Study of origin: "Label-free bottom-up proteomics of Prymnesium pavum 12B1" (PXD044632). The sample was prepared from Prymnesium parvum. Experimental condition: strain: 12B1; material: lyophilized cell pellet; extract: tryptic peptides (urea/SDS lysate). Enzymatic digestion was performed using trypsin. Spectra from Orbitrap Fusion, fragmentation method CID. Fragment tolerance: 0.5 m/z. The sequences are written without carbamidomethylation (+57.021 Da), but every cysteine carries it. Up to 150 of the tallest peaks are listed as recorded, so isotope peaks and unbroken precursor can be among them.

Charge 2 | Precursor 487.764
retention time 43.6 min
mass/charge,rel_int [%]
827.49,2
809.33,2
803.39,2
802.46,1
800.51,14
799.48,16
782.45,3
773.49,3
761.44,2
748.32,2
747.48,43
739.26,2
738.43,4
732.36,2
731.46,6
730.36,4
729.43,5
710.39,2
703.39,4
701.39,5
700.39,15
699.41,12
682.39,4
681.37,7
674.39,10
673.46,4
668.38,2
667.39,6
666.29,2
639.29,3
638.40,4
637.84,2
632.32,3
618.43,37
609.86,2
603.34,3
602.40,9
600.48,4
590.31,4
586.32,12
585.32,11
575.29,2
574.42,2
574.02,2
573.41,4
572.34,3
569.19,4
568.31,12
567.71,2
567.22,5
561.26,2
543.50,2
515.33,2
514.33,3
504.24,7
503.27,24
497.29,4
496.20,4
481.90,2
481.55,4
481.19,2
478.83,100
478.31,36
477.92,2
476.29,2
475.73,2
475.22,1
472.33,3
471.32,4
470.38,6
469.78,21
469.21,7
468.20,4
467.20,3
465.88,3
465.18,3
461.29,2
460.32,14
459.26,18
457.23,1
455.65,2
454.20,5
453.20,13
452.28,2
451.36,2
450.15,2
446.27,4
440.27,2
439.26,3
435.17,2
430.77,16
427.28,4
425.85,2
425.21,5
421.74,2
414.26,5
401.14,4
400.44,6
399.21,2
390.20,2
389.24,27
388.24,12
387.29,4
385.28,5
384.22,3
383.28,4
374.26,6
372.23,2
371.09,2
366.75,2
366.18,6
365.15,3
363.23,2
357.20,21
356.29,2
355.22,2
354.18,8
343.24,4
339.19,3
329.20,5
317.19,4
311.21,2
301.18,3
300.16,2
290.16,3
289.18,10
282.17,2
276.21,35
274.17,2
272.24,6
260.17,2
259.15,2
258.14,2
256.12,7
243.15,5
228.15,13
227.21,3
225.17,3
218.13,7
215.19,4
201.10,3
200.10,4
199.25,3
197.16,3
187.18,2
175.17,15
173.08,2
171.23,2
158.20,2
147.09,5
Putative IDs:
  GGIEQTLTR	near certain, 99%
Modified residues: none
Theoretical neutral mass: 973.5193 Da
Cleavages seen: 7 of 8
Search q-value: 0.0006
Protein: Myosin motor domain-containing protein (AB1Y20_003399, A0AB34JD81)
Protein positions: 98-106
Precursor neutral mass: 973.513 Da
Order not shown by the fragments: Q5-T6
Annotation:
478.83: parent-H2O^2
747.48: y(6)
618.43: y(5)
276.21: y(2)
389.24: y(3)
357.20: b(4)
459.26: y(8)^2
430.77: y(7)^2
175.17: y(1)
228.15: b(3)
586.32: b(6)
699.41: b(7)
568.31: b(6)-H2O
681.37: b(7)-H2O
729.43: y(6)-H2O
468.20: b(5)-NH3
569.19: b(6)-H2O isotope
782.45: b(8)-H2O
339.19: b(4)-H2O
390.20: y(3) isotope
748.32: y(6) isotope